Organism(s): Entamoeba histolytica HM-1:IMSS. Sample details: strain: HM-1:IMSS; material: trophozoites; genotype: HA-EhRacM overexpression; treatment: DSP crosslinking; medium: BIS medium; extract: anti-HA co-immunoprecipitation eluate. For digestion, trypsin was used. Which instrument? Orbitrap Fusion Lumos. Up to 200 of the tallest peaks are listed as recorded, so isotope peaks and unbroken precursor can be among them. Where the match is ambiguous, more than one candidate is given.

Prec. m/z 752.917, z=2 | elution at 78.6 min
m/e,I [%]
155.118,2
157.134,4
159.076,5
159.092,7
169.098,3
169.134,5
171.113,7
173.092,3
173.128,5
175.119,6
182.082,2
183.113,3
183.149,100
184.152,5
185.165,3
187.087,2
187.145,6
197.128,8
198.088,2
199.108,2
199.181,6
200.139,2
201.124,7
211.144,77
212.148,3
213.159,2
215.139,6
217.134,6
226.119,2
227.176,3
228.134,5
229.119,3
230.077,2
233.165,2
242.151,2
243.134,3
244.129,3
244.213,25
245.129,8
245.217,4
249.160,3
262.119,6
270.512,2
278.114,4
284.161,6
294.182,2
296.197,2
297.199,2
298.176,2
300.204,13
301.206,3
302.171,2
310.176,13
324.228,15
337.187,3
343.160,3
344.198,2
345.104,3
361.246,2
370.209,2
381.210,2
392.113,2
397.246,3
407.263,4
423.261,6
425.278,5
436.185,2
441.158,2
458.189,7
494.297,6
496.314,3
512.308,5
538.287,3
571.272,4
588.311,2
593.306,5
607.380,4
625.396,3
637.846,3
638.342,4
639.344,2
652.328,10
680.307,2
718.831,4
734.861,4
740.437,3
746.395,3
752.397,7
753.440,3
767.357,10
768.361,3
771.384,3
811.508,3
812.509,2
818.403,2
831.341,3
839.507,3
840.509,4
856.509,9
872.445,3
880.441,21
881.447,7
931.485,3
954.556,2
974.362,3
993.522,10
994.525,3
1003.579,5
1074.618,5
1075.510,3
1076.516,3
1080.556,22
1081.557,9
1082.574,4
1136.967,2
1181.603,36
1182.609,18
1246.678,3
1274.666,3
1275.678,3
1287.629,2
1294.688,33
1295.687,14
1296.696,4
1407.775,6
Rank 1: PIITSILDNDLYK
Chance of being right: 0.99
Modified residues: none; Calculated mass: 1503.8185 Da; Matched intensity: 64%; Bonds covered: 11 of 12; Protein: nicotinate phosphoribosyltransferase (EHI_023260, C4LUN7); Position in protein: 2-14; Order not shown by the fragments: Y12-K13
Fragment annotation:
ion	m/z
y2	310.176
y3	423.261
y4	538.287
y5	652.328
y6	767.357
y7	880.441
y8	993.522
y9	1080.556
y10	1181.603
y11	1294.688
y12	1407.775
b2	211.144
b3	324.228
b4	425.278
b5	512.308
b6	625.396
b10	1082.574
b4-H2O	407.263
b5-H2O	494.297
b6-H2O	607.380
a2	183.149
int SI-CO	173.128
int SI-H2O	183.113
int IT-CO	187.145
int IT-H2O	197.128
int II-CO	199.181
int SI	201.124
int IT	215.139
int II	227.176
int LD	229.119
int DN	230.077
int ITS-H2O	284.161
int ITS	302.171
int LDN	343.160
int DND	345.104
int LDND	458.189
a2 iso1	184.152
b2 iso1	212.148
y6 iso1	768.361
y7 iso1	881.447
y8 iso1	994.525
y9 iso1	1081.557
y10 iso1	1182.609
y11 iso1	1295.687
y11 iso2	1296.696